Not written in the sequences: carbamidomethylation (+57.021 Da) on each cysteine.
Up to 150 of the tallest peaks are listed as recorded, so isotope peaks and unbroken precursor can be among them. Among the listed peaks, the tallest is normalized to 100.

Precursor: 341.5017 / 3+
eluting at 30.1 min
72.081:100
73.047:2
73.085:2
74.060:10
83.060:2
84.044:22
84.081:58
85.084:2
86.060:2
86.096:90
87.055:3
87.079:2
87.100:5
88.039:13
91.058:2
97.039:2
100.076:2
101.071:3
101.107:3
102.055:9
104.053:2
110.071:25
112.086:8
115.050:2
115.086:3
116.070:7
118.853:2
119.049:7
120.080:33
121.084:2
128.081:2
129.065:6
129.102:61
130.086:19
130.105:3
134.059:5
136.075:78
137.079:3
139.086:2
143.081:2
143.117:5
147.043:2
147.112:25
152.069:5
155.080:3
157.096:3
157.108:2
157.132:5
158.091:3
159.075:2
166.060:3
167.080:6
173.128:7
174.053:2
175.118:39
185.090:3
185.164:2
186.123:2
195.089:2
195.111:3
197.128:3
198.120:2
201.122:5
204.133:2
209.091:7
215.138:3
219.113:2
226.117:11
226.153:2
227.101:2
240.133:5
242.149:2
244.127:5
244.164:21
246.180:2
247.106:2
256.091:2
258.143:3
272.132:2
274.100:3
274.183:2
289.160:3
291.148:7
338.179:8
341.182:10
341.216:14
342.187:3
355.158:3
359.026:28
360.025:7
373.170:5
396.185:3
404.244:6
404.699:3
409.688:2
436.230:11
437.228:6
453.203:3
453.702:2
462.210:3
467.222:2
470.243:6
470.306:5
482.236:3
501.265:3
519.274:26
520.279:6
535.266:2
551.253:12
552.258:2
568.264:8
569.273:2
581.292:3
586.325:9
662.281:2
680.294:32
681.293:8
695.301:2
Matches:
1. VDKEDFNR - 0.99
Mods: none; Elemental formula: C43H67N13O16; Share of listed intensity explained: 36%; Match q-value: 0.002; Protein's organism: Mus musculus; Precursor neutral mass: 1021.483 Da
Explained peaks:
* 175.118 = y(1)
* 289.160 = y(2)
* 436.230 = y(3)
* 551.253 = y(4)
* 680.294 = y(5)
* 404.699 = y(6)^2
* 462.210 = y(7)^2
* 157.108 = y(1)-H2O
* 158.091 = y(1)-NH3
* 272.132 = y(2)-NH3
* 662.281 = y(5)-H2O
* 396.185 = y(6)-NH3^2
* 453.203 = y(7)-H2O^2
* 355.158 = internal DKE-H2O
* 373.170 = internal DKE
* 72.081 = imm. V
* 84.044 = imm. E-H2O
* 84.081 = imm. K-NH3
* 87.055 = imm. N
* 88.039 = imm. D
* 101.107 = imm. K
* 102.055 = imm. E
* 112.086 = imm. R-NH3
* 120.080 = imm. F
* 73.085 = imm. V+i
* 85.084 = imm. K-NH3+i
* 121.084 = imm. F+i
* 453.702 = y(7)-H2O^2+i
* 552.258 = y(4)+i
* 681.293 = y(5)+i

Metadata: The sample derives from Mus musculus. Recorded for this sample: treatment: proximity labeling with Lamp1 bait. The digestion used trypsin. Data were collected with HCD fragmentation on Q Exactive.